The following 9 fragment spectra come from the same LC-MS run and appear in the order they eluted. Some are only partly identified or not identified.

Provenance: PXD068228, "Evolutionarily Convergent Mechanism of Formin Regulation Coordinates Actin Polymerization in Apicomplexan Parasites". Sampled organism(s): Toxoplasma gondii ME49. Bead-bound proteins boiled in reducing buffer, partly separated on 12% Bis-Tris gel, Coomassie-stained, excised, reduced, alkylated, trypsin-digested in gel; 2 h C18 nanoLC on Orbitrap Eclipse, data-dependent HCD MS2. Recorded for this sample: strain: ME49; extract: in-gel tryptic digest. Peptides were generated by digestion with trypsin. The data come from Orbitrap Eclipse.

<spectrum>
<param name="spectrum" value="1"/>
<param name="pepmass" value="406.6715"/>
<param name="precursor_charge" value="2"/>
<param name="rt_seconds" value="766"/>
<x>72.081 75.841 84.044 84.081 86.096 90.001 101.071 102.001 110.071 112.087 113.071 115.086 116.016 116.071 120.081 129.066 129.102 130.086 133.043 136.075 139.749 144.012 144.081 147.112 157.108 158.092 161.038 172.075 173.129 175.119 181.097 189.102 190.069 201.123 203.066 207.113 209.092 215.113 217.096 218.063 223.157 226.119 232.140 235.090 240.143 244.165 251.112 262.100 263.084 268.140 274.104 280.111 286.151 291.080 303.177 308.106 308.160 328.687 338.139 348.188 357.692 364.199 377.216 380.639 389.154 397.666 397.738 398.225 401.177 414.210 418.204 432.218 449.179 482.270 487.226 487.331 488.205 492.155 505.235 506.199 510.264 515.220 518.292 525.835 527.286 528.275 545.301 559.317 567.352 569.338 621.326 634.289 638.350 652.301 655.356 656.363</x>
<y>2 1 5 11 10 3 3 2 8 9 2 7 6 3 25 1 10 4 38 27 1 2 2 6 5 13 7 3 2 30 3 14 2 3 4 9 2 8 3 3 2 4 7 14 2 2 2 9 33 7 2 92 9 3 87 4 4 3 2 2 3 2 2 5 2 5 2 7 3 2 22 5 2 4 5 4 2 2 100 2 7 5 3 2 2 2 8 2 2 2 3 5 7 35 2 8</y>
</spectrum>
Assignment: C[Carbamidomethyl]FSDAGR - very strong
PTMs: carbamidomethylation on C1
Measured neutral mass: 811.328 Da
Residues whose order the peaks leave open: none
Matched peaks:
- int(AG-CO), 101.071
- R-NH3 immonium, 112.087
- F immonium, 120.081
- int(AG), 129.066
- a1, 133.043
- y1-H2O, 157.108
- y1-NH3, 158.092
- y1, 175.119
- int(SD), 203.066
- y2-NH3, 215.113
- y2, 232.140
- int(SDA), 274.104
- a2, 280.111
- y3-NH3, 286.151
- y3, 303.177
- b2, 308.106
- precursor-H2O²⁺, 397.666
- y4-NH3, 401.177
- y4, 418.204
- y5-H2O, 487.226
- y5-NH3, 488.205
- b4-H2O, 492.155
- y5, 505.235
- y6-H2O, 634.289
- y6, 652.301

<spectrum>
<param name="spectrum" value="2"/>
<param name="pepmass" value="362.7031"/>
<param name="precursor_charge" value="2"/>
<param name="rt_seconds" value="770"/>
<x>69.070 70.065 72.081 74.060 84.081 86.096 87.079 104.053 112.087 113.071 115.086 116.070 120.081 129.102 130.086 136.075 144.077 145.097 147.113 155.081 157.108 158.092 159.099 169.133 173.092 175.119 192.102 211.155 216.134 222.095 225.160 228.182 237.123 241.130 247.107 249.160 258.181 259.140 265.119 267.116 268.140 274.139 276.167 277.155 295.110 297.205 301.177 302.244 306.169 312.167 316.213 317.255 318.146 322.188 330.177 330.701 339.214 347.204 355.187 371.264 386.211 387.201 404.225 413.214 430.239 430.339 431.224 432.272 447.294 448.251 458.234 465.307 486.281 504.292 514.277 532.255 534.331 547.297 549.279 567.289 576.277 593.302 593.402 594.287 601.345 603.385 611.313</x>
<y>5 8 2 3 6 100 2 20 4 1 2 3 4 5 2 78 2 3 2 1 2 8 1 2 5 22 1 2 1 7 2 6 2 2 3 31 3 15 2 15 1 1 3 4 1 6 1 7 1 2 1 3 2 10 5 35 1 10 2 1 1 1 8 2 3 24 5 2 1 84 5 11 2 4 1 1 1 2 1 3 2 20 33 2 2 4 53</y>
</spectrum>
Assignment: no peptide assigned
Measured neutral mass: 723.392 Da

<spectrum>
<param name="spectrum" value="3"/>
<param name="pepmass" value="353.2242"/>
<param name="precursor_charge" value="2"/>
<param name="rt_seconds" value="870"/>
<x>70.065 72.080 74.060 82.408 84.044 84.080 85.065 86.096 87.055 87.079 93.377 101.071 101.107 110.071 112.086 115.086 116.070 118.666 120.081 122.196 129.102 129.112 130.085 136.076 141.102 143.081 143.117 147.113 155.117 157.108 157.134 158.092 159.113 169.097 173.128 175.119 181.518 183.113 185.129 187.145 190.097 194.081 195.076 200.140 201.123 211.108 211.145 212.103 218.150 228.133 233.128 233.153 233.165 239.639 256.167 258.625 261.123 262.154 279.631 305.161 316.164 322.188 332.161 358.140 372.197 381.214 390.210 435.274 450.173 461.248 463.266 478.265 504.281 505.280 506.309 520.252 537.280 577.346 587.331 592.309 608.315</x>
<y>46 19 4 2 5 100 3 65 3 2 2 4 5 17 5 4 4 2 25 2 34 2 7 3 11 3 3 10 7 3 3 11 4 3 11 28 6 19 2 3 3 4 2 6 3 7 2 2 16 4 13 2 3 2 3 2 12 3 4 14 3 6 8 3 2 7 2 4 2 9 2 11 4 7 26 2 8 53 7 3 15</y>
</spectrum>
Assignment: unknown
Measured neutral mass: 704.434 Da

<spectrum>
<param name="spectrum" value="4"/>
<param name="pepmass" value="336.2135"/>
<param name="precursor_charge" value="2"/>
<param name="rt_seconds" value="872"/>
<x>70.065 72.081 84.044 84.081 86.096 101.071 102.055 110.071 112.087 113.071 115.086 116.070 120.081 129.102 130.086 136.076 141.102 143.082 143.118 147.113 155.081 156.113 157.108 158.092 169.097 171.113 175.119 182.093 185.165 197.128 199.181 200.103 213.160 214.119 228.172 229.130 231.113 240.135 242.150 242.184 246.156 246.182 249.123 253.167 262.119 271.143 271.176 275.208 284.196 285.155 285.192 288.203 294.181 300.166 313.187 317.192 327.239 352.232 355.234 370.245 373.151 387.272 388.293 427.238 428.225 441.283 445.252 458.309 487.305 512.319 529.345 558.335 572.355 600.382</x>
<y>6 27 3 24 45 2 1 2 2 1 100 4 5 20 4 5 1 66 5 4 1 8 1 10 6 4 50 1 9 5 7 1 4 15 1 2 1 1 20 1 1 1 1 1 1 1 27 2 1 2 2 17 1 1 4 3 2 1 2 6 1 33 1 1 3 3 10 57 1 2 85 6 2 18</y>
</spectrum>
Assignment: AAAAVIR - strong
PTMs: none
Measured neutral mass: 670.412 Da
Residues whose order the peaks leave open: none
Matched peaks:
- V immonium, 72.081
- L/I immonium, 86.096
- R-NH3 immonium, 112.087
- a2, 115.086
- b2, 143.082
- int(AV-CO), 143.118
- y1-H2O, 157.108
- y1-NH3, 158.092
- int(AV), 171.113
- y1, 175.119
- int(VI-CO), 185.165
- int(VI), 213.160
- b3, 214.119
- int(AAV), 242.150
- y2-NH3, 271.176
- int(AVI), 284.196
- b4, 285.155
- y2, 288.203
- int(AAAV), 313.187
- int(AAVI), 355.234
- y3-NH3, 370.245
- y3, 387.272
- y4-NH3, 441.283
- y4, 458.309
- y5-NH3, 512.319
- y5, 529.345
- y6, 600.382

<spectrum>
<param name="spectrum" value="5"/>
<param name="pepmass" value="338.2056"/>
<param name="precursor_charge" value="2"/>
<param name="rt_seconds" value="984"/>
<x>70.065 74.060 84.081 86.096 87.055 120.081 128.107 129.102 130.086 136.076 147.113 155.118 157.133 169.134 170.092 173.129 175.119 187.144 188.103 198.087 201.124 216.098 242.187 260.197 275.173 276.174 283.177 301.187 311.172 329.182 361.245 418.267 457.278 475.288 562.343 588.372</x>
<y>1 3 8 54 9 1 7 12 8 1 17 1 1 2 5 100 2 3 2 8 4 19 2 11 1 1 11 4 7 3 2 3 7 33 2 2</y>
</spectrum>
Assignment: SLGGTLK - strong
PTMs: none
Source protein: Rhoptry protein ROP15 (ROP15, S8GHP7)
Measured neutral mass: 674.397 Da
Residues whose order the peaks leave open: none
Matched peaks:
- T immonium, 74.060
- K-NH3 immonium, 84.081
- L/I immonium, 86.096
- y1-H2O, 129.102
- y1-NH3, 130.086
- y1, 147.113
- a2, 173.129
- int(GGT-H2O), 198.087
- b2, 201.124
- int(GGT), 216.098
- y2-H2O, 242.187
- y2, 260.197
- int(LGGT), 329.182
- y3, 361.245
- y4, 418.267
- y5-H2O, 457.278
- y5, 475.288
- y6, 588.372

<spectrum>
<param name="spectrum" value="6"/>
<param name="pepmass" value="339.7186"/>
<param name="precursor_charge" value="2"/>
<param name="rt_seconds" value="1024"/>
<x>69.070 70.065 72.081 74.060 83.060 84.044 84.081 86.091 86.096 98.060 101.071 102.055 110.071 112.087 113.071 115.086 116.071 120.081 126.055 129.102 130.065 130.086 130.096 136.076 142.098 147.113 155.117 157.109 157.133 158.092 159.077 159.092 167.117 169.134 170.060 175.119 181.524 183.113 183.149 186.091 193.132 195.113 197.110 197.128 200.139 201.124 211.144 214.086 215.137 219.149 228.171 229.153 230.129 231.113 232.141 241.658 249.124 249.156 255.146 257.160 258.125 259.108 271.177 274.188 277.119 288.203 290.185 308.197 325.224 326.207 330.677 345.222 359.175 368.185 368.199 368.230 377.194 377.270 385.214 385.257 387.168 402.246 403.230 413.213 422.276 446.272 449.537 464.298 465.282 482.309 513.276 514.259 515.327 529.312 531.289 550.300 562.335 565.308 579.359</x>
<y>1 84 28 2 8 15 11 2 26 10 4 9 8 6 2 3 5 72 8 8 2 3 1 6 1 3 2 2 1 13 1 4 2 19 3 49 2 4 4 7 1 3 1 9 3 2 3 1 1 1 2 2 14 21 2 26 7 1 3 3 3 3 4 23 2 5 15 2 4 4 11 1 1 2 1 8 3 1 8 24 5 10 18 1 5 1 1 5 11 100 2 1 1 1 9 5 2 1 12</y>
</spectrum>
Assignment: unassigned
Measured neutral mass: 677.423 Da

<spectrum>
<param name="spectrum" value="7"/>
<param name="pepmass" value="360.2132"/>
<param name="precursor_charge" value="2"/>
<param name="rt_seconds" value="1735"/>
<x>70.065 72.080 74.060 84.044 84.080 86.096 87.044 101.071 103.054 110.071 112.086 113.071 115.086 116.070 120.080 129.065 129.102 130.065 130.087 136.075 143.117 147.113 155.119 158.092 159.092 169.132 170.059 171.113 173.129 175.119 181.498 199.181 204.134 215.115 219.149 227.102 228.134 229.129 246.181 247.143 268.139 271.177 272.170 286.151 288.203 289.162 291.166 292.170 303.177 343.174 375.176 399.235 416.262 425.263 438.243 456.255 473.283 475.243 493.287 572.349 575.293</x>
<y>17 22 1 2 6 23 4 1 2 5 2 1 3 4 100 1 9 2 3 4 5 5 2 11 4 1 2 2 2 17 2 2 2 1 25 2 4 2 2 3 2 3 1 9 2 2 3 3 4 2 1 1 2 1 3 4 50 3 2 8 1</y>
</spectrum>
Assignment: FVGIGAR - moderate
Measured neutral mass: 718.412 Da
Matched peaks:
- V immonium, 72.080
- L/I immonium, 86.096
- int(GA-CO), 101.071
- R-NH3 immonium, 112.086
- F immonium, 120.080
- int(GA), 129.065
- int(GI-CO), 143.117
- y1-NH3, 158.092
- int(GI), 171.113
- y1, 175.119
- a2, 219.149
- int(GIG), 228.134
- b2, 247.143
- b3-H2O, 286.151
- y3, 303.177
- b4-H2O, 399.235
- y4, 416.262
- b5-H2O, 456.255
- y5, 473.283
- y6, 572.349

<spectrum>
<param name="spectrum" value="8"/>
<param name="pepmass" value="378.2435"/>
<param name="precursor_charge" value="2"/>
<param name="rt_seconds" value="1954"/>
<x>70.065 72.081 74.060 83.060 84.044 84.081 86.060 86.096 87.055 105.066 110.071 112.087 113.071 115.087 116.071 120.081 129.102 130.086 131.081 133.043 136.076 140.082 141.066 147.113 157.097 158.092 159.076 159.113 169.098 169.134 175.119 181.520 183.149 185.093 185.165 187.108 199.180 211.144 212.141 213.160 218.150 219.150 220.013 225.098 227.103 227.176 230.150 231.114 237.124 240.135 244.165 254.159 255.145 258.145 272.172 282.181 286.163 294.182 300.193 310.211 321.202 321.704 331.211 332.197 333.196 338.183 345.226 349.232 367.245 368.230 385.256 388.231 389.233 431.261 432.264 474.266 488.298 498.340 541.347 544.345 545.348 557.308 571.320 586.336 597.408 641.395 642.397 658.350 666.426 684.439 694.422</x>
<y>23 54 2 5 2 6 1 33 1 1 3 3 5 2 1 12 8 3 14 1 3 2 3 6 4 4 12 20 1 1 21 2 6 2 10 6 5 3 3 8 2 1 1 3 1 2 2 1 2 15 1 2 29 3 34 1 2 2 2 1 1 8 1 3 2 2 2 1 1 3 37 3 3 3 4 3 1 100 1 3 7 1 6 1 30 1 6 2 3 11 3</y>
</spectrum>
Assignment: ASVLIPR - very strong
PTMs: none
Source protein: ER membrane protein complex subunit 1 (TGME49_205740, S8F8Q7)
Measured neutral mass: 754.472 Da
Residues whose order the peaks leave open: none
Matched peaks:
- P immonium, 70.065
- V immonium, 72.081
- L/I immonium, 86.096
- R-NH3 immonium, 112.087
- a2, 131.081
- b2-H2O, 141.066
- y1-NH3, 158.092
- b2, 159.076
- int(SV-CO), 159.113
- int(SV-H2O), 169.098
- y1, 175.119
- int(IP-CO), 183.149
- int(VL-CO), 185.165
- int(SV), 187.108
- int(LI-CO), 199.180
- int(IP), 211.144
- int(VL), 213.160
- int(LI), 227.176
- a3, 230.150
- b3-H2O, 240.135
- y2-H2O, 254.159
- y2-NH3, 255.145
- b3, 258.145
- y2, 272.172
- int(SVL-H2O), 282.181
- int(SVL), 300.193
- y3-H2O, 367.245
- y3-NH3, 368.230
- y3, 385.256
- y4, 498.340
- y5, 597.408
- y6-H2O, 666.426
- y6, 684.439

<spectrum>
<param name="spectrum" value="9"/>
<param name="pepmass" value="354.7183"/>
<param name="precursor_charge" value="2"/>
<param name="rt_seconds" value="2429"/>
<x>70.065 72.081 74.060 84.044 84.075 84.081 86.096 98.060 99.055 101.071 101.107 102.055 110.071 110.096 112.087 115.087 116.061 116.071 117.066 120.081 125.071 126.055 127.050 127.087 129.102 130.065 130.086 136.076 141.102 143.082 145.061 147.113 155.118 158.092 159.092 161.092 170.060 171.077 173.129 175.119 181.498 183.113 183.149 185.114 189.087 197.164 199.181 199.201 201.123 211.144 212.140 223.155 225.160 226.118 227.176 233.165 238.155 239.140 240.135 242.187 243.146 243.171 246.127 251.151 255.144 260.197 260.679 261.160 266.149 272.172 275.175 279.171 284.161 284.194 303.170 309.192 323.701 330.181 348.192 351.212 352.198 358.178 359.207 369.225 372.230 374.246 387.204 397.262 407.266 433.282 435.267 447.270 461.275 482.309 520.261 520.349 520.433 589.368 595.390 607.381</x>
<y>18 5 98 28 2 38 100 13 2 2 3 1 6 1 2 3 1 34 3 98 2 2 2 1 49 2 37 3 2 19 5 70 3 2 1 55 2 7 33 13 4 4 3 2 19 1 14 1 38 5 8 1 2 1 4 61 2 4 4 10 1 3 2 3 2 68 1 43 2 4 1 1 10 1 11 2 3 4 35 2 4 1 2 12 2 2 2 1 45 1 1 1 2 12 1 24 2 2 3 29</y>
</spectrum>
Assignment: unassigned
Measured neutral mass: 707.422 Da